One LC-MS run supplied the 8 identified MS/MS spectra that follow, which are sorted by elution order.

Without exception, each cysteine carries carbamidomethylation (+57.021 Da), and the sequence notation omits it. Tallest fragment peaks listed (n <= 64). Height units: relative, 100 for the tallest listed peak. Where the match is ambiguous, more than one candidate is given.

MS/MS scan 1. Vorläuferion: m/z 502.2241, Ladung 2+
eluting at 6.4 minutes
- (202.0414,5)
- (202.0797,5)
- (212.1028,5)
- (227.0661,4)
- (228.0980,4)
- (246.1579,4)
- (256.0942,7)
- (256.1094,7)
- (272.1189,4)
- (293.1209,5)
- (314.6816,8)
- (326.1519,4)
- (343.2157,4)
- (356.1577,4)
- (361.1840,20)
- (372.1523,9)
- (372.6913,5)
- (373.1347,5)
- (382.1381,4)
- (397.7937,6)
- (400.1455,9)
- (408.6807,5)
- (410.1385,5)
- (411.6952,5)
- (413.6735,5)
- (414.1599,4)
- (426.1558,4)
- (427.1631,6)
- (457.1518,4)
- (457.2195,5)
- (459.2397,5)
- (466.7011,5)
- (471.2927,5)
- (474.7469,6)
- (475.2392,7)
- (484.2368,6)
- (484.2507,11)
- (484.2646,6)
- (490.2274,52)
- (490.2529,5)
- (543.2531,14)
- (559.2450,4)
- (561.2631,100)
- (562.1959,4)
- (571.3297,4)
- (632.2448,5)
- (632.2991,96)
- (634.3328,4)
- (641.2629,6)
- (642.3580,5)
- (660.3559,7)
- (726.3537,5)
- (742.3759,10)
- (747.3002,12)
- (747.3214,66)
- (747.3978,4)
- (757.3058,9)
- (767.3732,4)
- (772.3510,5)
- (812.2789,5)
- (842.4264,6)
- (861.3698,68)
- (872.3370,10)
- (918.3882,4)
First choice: AANDAAEDAR
Estimated confidence: 99%
Not ruled out: none
What each peak is:
m/z 246.1579: y2
m/z 361.1840: y3
m/z 372.1523: b4
m/z 426.1558: b5-NH3
m/z 466.7011: y9^2
m/z 490.2274: y4
m/z 543.2531: y5-H2O
m/z 561.2631: y5
m/z 632.2991: y6
m/z 747.3214: y7
m/z 861.3698: y8

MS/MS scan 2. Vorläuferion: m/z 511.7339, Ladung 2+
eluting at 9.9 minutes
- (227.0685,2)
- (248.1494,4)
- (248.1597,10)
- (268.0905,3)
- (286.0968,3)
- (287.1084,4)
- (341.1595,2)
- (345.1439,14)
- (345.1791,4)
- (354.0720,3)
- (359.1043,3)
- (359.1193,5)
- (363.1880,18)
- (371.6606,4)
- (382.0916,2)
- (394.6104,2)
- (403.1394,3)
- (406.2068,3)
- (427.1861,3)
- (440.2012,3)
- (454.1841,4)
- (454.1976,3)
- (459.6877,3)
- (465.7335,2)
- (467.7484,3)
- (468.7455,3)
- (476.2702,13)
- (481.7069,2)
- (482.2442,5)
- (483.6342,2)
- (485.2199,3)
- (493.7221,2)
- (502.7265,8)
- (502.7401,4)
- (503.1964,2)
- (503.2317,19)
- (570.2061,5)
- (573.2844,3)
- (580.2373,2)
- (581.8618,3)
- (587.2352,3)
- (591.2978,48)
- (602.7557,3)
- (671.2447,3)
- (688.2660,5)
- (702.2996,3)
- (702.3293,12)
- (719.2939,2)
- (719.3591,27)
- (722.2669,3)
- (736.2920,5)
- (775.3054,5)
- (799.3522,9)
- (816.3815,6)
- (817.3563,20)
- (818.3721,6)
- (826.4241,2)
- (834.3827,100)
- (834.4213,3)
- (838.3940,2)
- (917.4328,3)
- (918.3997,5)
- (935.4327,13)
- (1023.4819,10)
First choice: STDQDLDTK
Estimated confidence: 99%
Not ruled out: none
What each peak is:
m/z 248.1597: y2
m/z 345.1791: y3-H2O
m/z 359.1193: int. DQD
m/z 363.1880: y3
m/z 476.2702: y4
m/z 502.7265: p-H2O^2
m/z 573.2844: y5-H2O
m/z 591.2978: y5
m/z 702.3293: y6-NH3
m/z 719.3591: y6
m/z 775.3054: b7
m/z 816.3815: y7-H2O
m/z 817.3563: y7-NH3
m/z 834.3827: y7
m/z 917.4328: y8-H2O
m/z 918.3997: y8-NH3
m/z 935.4327: y8

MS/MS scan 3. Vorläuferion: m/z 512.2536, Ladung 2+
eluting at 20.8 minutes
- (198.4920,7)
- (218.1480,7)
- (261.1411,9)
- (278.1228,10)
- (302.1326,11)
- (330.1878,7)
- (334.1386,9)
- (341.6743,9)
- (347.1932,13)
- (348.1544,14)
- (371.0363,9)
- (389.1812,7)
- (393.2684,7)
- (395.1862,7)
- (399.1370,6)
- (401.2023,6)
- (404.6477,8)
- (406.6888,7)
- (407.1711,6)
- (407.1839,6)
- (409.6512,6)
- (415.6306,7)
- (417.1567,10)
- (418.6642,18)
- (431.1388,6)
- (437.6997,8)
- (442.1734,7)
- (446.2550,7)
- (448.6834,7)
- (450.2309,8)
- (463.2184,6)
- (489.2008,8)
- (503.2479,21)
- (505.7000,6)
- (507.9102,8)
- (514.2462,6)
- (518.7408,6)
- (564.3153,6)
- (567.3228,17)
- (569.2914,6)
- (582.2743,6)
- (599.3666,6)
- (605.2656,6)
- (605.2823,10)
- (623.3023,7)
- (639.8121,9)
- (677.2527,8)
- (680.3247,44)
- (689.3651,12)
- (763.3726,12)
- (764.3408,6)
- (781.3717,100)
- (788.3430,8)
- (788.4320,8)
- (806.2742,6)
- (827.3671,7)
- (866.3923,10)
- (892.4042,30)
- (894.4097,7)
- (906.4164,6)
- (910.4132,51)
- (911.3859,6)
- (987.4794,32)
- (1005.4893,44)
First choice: LETGEFEAK
Estimated confidence: 99%
Not ruled out: none
What each peak is:
m/z 218.1480: y2
m/z 334.1386: int. GEF
m/z 347.1932: y3
m/z 348.1544: int. FEA
m/z 401.2023: b4
m/z 503.2479: p-H2O^2
m/z 623.3023: y5
m/z 680.3247: y6
m/z 764.3408: y7-NH3
m/z 781.3717: y7
m/z 788.3430: b7-H2O
m/z 892.4042: y8-H2O
m/z 910.4132: y8

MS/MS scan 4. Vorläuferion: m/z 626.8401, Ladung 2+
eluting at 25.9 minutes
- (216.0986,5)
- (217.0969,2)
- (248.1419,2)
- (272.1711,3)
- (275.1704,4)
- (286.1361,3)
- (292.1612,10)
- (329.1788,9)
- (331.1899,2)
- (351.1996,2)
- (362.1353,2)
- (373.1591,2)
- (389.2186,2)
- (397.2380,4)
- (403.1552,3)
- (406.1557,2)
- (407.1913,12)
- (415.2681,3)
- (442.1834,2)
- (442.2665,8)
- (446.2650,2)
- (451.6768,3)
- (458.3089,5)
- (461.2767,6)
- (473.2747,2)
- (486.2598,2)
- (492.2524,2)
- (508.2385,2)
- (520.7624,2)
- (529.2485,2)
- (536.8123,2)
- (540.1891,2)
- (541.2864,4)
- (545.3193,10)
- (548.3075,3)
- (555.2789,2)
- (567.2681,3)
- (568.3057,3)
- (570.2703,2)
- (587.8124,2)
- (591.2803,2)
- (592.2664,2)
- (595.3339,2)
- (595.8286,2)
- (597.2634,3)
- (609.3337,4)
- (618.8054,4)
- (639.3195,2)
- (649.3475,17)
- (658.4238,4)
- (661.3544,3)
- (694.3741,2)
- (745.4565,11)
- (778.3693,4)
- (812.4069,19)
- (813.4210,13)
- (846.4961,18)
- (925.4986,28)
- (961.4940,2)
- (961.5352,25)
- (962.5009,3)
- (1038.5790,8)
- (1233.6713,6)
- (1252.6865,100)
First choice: YKDTSVTLGLR
Estimated confidence: 90%
Not ruled out: none
What each peak is:
m/z 292.1612: b2
m/z 407.1913: b3
m/z 458.3089: y4
m/z 508.2385: b4
m/z 545.3193: y10^2
m/z 658.4238: y6
m/z 745.4565: y7
m/z 778.3693: b7-NH3
m/z 846.4961: y8
m/z 961.5352: y9
m/z 1252.6865: p

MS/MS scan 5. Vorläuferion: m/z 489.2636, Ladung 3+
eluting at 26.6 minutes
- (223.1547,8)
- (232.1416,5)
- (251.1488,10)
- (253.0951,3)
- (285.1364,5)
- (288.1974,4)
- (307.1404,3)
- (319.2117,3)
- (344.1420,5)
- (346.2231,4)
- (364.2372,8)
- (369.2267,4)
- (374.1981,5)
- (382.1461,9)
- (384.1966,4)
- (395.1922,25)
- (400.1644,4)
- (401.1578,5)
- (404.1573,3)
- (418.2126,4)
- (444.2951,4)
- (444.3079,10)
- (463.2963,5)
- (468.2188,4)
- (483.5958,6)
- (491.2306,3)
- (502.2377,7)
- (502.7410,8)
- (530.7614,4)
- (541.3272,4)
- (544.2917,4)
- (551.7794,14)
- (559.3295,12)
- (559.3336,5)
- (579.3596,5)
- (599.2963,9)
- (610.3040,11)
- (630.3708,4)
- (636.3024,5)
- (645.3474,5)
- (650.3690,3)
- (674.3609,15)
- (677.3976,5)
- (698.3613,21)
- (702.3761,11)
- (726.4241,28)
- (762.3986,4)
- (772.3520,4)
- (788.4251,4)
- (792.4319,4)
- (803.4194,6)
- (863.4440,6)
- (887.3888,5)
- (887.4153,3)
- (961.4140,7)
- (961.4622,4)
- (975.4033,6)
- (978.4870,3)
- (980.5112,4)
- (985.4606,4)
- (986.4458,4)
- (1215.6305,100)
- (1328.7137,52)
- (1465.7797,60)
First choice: HLLVVDDDDRLR
Estimated confidence: 99%
Not ruled out: none
What each peak is:
m/z 223.1547: a2
m/z 251.1488: b2
m/z 288.1974: y2
m/z 346.2231: b3-H2O
m/z 364.2372: b3
m/z 395.1922: y6^2
m/z 444.3079: y3
m/z 463.2963: b4
m/z 483.5958: p-NH3^3
m/z 502.2377: y8^2
m/z 502.7410: b9-H2O^2
m/z 541.3272: y4-H2O
m/z 551.7794: y9^2
m/z 559.3295: y4
m/z 674.3609: y5
m/z 677.3976: b6
m/z 772.3520: y6-NH3
m/z 792.4319: b7
m/z 887.3888: y7-NH3
m/z 985.4606: y8-H2O
m/z 986.4458: y8-NH3
m/z 1215.6305: y10
m/z 1328.7137: y11
m/z 1465.7797: p

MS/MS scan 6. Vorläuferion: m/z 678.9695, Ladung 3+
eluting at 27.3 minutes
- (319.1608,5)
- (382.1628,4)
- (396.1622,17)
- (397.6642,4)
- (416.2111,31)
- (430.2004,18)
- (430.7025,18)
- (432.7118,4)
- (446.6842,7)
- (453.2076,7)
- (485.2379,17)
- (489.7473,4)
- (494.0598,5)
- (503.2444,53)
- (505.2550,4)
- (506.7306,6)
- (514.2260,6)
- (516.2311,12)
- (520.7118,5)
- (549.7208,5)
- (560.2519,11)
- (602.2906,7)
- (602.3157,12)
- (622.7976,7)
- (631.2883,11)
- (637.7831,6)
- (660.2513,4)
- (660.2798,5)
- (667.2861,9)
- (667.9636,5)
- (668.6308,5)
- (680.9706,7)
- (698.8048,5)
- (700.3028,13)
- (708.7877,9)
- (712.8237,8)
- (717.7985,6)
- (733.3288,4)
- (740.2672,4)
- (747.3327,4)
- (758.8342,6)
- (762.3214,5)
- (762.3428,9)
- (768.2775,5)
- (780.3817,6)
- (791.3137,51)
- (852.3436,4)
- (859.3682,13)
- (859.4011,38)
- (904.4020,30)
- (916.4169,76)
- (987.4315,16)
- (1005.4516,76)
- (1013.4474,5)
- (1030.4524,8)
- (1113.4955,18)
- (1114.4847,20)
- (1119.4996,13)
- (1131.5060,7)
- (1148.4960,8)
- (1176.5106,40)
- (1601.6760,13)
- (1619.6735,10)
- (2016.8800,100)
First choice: MDRDICITNGPCVSPDGK
Estimated confidence: 99%
Not ruled out: none
What each peak is:
m/z 319.1608: y3
m/z 396.1622: b6^2
m/z 416.2111: y4
m/z 430.2004: y8^2
m/z 430.7025: y8^2 13C
m/z 485.2379: y5-H2O
m/z 503.2444: y5
m/z 506.7306: y10-H2O^2
m/z 560.2519: b9^2
m/z 602.3157: y6
m/z 622.7976: y12^2
m/z 631.2883: b5
m/z 708.7877: b12-NH3^2
m/z 762.3428: y7
m/z 791.3137: b6
m/z 859.4011: y8
m/z 904.4020: b7
m/z 916.4169: y9
m/z 987.4315: b8-H2O
m/z 1005.4516: b8
m/z 1013.4474: y10-NH3
m/z 1030.4524: y10
m/z 1113.4955: y11-H2O
m/z 1114.4847: y11-NH3
m/z 1119.4996: b9
m/z 1131.5060: y11
m/z 1176.5106: b10
m/z 1601.6760: b14-H2O
m/z 1619.6735: b14

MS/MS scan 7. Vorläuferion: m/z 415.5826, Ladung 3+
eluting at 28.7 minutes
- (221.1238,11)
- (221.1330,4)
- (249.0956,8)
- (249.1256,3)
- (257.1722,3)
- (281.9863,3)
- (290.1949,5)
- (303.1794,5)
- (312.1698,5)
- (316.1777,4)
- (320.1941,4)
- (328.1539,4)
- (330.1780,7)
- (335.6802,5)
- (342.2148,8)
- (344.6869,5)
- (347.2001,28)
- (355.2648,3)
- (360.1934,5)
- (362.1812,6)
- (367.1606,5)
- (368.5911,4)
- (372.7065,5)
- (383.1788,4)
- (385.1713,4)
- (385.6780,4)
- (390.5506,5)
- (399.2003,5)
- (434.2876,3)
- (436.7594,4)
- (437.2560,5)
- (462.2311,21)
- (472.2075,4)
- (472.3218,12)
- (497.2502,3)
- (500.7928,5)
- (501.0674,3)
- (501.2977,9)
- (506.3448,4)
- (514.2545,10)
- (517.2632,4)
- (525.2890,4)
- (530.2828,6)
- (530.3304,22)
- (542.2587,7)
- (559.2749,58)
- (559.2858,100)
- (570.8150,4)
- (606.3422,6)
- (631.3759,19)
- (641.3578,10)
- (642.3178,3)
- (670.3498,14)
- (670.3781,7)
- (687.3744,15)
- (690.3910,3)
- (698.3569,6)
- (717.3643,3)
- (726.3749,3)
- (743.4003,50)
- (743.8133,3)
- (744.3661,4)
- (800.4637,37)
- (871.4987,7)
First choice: IFLKPETLQR
Estimated confidence: 90%
Not ruled out: none
What each peak is:
m/z 303.1794: y2
m/z 726.3749: y6-NH3
m/z 743.4003: y6
m/z 871.4987: y7

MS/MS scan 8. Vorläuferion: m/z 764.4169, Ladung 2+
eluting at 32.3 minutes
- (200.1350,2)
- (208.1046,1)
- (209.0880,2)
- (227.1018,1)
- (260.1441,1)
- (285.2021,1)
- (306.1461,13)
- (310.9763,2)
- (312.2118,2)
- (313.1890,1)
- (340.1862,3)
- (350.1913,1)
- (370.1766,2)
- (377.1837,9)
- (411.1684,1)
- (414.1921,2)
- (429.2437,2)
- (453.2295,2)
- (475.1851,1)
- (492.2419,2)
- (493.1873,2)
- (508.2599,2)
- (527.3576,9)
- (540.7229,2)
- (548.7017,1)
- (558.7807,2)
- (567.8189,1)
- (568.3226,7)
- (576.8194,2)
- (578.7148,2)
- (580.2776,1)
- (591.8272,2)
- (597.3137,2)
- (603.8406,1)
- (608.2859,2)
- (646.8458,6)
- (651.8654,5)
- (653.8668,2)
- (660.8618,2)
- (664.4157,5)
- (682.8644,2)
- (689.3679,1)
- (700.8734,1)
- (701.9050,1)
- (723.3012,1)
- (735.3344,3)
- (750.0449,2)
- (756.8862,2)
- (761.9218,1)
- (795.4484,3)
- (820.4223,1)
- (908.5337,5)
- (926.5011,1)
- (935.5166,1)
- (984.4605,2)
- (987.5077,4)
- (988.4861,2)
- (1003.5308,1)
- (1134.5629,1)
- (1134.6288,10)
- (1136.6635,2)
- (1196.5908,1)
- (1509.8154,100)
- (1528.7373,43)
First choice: QPPAPEIMHPLVAK
Estimated confidence: 90%
Not ruled out: none
What each peak is:
m/z 208.1046: b2-H2O
m/z 209.0880: b2-NH3
m/z 306.1461: b3-NH3
m/z 340.1862: int. PEI
m/z 377.1837: b4-NH3
m/z 492.2419: b9-H2O^2
m/z 527.3576: y5
m/z 567.8189: y10^2
m/z 597.3137: b11-H2O^2
m/z 608.2859: int. PEIMH
m/z 646.8458: b12-H2O^2
m/z 651.8654: y12^2
m/z 664.4157: y6
m/z 682.8644: b13-NH3^2
m/z 795.4484: y7
m/z 908.5337: y8
m/z 984.4605: b9-NH3
m/z 1134.6288: y10

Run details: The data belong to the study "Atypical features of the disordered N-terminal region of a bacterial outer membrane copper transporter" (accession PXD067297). Sample origin: Caulobacter vibrioides NA1000. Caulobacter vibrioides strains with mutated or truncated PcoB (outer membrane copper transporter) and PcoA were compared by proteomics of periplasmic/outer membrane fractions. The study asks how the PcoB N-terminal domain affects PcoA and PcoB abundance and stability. The sample: strain: NA1000; medium: PYE. Protease: trypsin. Source instrument: timsTOF Pro.